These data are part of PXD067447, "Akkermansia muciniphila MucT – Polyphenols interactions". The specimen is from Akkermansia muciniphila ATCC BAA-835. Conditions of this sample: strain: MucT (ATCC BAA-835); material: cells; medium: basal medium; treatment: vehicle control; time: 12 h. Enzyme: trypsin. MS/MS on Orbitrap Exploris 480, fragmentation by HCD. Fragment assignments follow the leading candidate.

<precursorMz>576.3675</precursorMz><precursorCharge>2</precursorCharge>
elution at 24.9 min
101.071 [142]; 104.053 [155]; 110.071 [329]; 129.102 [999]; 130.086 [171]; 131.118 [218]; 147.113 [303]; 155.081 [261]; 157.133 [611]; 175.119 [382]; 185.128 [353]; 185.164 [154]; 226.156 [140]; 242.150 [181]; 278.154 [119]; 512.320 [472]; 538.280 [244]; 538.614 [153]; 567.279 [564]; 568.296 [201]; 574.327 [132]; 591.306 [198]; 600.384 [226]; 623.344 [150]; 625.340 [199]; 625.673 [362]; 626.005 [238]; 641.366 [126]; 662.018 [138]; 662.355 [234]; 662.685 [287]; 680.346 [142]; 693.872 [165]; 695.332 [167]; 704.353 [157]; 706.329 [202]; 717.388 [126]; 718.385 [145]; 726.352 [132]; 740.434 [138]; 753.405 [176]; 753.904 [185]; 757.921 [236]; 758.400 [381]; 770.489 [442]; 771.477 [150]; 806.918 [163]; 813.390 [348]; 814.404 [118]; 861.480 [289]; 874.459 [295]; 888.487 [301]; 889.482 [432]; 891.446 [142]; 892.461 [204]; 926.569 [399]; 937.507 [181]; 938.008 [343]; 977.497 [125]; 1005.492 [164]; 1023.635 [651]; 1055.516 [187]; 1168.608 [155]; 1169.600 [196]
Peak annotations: 175.119 [y1 +R], 600.384 [y6], 770.489 [y8 +GL], 1023.635 [y11 +PGV], 512.320 [y11²⁺], 226.156 [b2 +KP]
Sequence: KPGVGLGLALAR
Reliability: 0.90
Modifications: none
Precursor error: +1.6 ppm
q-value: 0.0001
Taxon: Akkermansia muciniphila
Order not fixed by the main ion series: G3-V4, G5-L6, G7-A11